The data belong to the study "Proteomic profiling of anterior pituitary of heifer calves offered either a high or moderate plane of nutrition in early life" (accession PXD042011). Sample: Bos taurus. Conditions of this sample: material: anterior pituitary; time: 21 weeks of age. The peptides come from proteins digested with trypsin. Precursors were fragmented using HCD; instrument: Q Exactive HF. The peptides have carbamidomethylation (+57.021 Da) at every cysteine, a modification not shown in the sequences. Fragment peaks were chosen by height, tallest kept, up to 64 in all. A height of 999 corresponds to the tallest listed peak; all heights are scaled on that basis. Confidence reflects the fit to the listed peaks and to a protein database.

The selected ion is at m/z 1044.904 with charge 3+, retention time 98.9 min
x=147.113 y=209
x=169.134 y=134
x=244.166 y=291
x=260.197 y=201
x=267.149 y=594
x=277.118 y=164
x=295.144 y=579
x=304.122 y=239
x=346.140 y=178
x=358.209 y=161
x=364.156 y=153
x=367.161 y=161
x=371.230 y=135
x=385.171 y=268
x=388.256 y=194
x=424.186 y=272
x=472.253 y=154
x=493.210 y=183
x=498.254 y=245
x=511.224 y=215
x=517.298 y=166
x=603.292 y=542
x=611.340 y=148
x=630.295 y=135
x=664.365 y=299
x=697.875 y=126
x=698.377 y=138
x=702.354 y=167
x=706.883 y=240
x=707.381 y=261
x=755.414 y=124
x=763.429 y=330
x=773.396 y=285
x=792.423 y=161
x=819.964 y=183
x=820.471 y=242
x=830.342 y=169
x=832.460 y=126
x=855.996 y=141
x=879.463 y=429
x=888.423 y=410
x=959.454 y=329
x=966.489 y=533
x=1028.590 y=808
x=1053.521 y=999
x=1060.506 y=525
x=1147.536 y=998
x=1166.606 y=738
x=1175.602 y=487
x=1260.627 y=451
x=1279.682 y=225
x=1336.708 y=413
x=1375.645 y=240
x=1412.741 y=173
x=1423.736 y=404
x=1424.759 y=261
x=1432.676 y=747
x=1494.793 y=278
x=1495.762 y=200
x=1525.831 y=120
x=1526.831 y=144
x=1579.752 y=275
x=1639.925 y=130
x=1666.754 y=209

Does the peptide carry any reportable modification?
No.

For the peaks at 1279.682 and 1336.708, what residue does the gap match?
For a gap of 57.026, the match is glycine (G), with residue mass 57.021.

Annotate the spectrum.
m/z 147.113: y1
m/z 260.197: y2
m/z 371.230: y3-NH3
m/z 385.171: internal PASE
m/z 388.256: y3
m/z 498.254: internal PASEL
m/z 517.298: y4
m/z 611.340: internal PASELL
m/z 664.365: y5
m/z 697.875: b14-H2O++
m/z 698.377: b14-NH3++
m/z 706.883: b14++
m/z 707.381: b14++ M+1
m/z 763.429: b15++
m/z 792.423: y6
m/z 819.964: b16++
m/z 820.471: b16++ M+1
m/z 832.460: b8
m/z 879.463: y7
m/z 966.489: y8
m/z 1028.590: b10
m/z 1053.521: y9
m/z 1166.606: y10
m/z 1279.682: y11
m/z 1336.708: y12
m/z 1412.741: b14
m/z 1423.736: y13
m/z 1494.793: y14
m/z 1525.831: b15
m/z 1526.831: b15 M+1

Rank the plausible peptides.
LSFSGLRAPVPASELLASGILSSSQFEQLK
Posterior probability: 0.99
Also possible: none found

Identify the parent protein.
Plectin (PLEC, A0A3Q1MRS3), residues 3468 to 3497.

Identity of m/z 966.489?
Ion: y8. m/z: 966.489. Corresponds to the last 8 residues (SSQFEQLK), charge 1+.

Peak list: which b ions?
b8, b10, b14, b15 and b16.

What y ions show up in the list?
y1, y2, y3, y4, y5, y6, y7, y8, y9, y10, y11, y12, y13 and y14.